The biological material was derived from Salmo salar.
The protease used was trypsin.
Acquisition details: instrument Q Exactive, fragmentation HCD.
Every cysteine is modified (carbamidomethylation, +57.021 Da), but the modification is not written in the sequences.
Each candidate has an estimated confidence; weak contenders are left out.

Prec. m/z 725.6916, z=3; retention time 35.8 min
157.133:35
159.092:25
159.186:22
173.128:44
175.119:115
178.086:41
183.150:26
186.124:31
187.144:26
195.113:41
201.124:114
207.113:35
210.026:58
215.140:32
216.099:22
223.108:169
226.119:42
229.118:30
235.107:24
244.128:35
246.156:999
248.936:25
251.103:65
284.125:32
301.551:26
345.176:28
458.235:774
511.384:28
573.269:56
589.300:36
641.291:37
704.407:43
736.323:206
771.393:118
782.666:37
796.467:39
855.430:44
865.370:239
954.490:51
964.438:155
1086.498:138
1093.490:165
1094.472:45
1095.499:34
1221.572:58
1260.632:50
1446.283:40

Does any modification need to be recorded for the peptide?
Nope.

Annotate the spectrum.
175.12 = y1 | 246.16 = y2 | 458.24 = y4 | 573.27 = y5 | 736.32 = y6 | 865.37 = y7 | 964.44 = y8 | 1093.49 = y9 | 1221.57 = y10 | 251.10 = b2 | 641.29 = b5 | 855.43 = b7 | 954.49 = b8 | 223.11 = a2 | 187.14 = internal TL-CO | 201.12 = internal EV-CO | 207.11 = internal SF-CO | 215.14 = internal TL | 229.12 = internal EV | 235.11 = internal SF | 244.13 = internal DK | 284.13 = internal PDA | 345.18 = internal DKT

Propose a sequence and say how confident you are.
YSFDKTLVKEVEYDPDAR (99%)

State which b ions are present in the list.
b2, b5, b7 and b8.

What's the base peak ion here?
Assignment for m/z 246.156: y2, i.e. the last 2 residues (AR), charge 1+.

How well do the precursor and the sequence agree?
The mass error is -0.1 ppm, as the calculated m/z is 725.6917.

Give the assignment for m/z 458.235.
m/z 458.235, ion y4, the last 4 residues (PDAR), charge 1+.